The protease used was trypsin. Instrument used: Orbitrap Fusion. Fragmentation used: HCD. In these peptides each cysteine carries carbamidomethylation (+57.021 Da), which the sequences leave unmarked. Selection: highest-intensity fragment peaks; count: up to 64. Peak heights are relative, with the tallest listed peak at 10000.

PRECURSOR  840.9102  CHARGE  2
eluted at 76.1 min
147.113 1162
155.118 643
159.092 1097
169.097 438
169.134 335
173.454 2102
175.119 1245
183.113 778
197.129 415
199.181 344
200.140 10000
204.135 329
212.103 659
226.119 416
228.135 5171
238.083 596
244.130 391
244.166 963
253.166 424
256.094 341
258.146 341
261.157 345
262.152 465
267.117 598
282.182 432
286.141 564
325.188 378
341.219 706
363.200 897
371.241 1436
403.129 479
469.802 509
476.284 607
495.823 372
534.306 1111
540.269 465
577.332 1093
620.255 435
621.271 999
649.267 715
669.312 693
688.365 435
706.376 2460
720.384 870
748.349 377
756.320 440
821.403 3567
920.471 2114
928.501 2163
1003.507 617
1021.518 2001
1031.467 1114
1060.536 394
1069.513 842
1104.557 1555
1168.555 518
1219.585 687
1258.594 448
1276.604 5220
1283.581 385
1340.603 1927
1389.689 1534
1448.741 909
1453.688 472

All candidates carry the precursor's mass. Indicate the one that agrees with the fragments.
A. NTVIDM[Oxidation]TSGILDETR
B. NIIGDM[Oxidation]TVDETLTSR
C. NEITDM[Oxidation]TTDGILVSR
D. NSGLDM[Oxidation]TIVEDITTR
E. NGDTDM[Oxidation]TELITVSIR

B = NIIGDM[Oxidation]TVDETLTSR. b and y ions that find a matching peak: 2 for A, 15 for B, 2 for C, 1 for D and 1 for E.

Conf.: 99%
Interpreted peaks: 175.119: y1, 200.140: a2, 228.135: b2, 262.152: y2, 286.141: int. IGD, 341.219: b3, 363.200: y3, 476.284: y4, 577.332: y5, 688.365: y6-18, 706.376: y6, 821.403: y7, 920.471: y8, 1003.507: y9-18, 1021.518: y9, 1104.557: y10-64, 1168.555: y10, 1219.585: y11-64, 1276.604: y12-64, 1283.581: y11, 1340.603: y12, 1389.689: y13-64, 1453.688: y13